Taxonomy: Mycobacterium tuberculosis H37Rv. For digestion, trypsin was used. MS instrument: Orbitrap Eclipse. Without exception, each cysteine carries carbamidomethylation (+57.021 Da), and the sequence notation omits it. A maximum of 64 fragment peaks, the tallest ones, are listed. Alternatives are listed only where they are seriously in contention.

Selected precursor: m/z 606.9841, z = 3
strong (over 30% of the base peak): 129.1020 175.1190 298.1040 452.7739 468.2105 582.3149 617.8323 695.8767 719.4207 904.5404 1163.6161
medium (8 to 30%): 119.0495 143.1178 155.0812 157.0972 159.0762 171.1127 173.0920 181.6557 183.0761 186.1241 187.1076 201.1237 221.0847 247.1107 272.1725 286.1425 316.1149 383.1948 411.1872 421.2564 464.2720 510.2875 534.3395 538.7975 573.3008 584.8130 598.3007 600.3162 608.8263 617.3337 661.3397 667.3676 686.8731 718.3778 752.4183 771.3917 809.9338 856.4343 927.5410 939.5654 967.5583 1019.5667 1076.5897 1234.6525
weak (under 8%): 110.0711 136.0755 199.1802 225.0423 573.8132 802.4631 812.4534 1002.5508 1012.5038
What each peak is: [(175.12, "y(1) +R"), (421.26, "y(3) +FV"), (534.34, "y(4) +I"), (719.42, "y(6) +GQ"), (904.54, "y(8) +GK"), (452.77, "y(8)++"), (1019.57, "y(9) +N(deam)"), (510.29, "y(9)++"), (1076.59, "y(10) +G"), (538.80, "y(10)++"), (1163.62, "y(11) +S"), (582.31, "y(11)++"), (1234.65, "y(12) +A"), (617.83, "y(12)++"), (667.37, "y(13)++ +V"), (695.88, "y(14)++ +G"), (752.42, "y(15)++ +L"), (809.93, "y(16)++ +D"), (316.11, "b(3) +EAD"), (1002.55, "y(9)-NH3"), (608.83, "y(12)-H2O++"), (686.87, "y(14)-H2O++"), (183.08, "b(2)-H2O"), (298.10, "b(3)-H2O"), (411.19, "b(4)-H2O"), (468.21, "b(5)-H2O"), (173.09, "a(2)"), (129.10, "int(GV-CO)"), (143.12, "int(LG-CO)"), (157.10, "int(GV)"), (159.08, "int(AS)"), (171.11, "int(LG)"), (186.12, "int(GK)"), (286.14, "int(DLG)")]
Proposed sequence: EADLGVASGN(deam)GKGQIFVR
Reliability: 0.99
Mods: deamidation on N10 | Formula: C78H127N23O27 | Theoretical neutral mass: 1817.9272 Da | Matched intensity: 71% | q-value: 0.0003 | Protein's organism: Mycobacterium tuberculosis | Residues whose order the peaks leave open: E1-A2, G11-K12, G13-Q14, F16-V17